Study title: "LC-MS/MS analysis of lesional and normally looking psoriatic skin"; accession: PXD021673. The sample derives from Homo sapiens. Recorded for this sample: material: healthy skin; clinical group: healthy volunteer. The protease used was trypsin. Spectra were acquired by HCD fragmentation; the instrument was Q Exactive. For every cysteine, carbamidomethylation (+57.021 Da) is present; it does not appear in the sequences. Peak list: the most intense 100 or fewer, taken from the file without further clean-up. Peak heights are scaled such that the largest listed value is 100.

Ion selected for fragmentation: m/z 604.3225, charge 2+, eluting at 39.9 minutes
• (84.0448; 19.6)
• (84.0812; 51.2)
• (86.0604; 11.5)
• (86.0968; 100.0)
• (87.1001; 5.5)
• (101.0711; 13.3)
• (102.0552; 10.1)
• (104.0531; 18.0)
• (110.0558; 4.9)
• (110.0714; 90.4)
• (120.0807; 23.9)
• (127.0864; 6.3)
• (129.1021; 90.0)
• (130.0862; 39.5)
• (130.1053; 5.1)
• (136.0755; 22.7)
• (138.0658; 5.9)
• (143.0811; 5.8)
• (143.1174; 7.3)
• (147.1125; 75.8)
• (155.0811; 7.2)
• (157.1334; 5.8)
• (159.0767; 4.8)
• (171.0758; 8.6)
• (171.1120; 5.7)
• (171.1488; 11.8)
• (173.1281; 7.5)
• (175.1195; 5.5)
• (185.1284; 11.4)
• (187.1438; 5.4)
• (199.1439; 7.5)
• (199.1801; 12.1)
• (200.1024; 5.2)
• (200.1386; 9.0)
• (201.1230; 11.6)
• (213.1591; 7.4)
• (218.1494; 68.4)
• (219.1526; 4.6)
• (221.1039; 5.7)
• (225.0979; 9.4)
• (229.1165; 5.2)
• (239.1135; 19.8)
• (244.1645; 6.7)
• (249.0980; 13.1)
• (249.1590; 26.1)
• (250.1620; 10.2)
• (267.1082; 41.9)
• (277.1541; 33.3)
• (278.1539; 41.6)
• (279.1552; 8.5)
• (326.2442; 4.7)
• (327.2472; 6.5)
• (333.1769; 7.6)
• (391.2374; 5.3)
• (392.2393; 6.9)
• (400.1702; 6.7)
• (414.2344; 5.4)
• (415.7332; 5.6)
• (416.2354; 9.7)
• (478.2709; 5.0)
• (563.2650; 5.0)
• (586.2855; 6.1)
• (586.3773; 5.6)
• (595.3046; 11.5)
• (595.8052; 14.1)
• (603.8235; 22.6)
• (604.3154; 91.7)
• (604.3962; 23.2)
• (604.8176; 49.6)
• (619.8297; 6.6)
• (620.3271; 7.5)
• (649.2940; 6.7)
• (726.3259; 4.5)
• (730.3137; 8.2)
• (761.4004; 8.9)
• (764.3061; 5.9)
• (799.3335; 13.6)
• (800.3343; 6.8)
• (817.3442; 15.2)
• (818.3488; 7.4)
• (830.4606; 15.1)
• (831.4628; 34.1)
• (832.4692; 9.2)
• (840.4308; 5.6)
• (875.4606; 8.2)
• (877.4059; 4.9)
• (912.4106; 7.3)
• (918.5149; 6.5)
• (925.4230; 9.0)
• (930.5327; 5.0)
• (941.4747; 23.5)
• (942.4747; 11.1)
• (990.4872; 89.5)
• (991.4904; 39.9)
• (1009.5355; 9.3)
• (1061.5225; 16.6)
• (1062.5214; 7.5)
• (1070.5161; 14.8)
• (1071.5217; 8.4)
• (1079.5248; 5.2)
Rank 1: LLDRFTEDAK (confidence 99%)
Theoretical neutral mass: 1206.6245 Da | Precursor error: +5.0 ppm | Intensity explained: 49% | Backbone bonds with an ion: 4 of 9 | Source protein: Alpha-1-antichymotrypsin (SERPINA3, P01011) | Precursor neutral mass: 1206.630 Da | Peptide ends: one end was not made by the enzyme | Order taken from the database: L1-F5, T6-E7
Matched peaks: 84.0448 imm E-H2O, 84.0812 imm K-NH3, 86.0968 imm L/I, 87.1001 imm L/I isotope, 102.0552 imm E, 120.0807 imm F, 129.1021 y1-H2O+, 130.0862 y1-NH3+, 130.1053 y1-H2O+ isotope, 147.1125 y1+, 199.1801 a2+, 200.1386 y2-H2O+, 201.1230 y2-NH3+, 218.1494 y2+, 219.1526 y2+ isotope, 333.1769 y3+, 563.2650 y5+, 595.8052 precursor-NH3++, 604.3154 precursor++, 604.8176 precursor++ isotope, 875.4606 b7+, 990.4872 b8+, 991.4904 b8+ isotope, 1061.5225 b9+, 1062.5214 b9+ isotope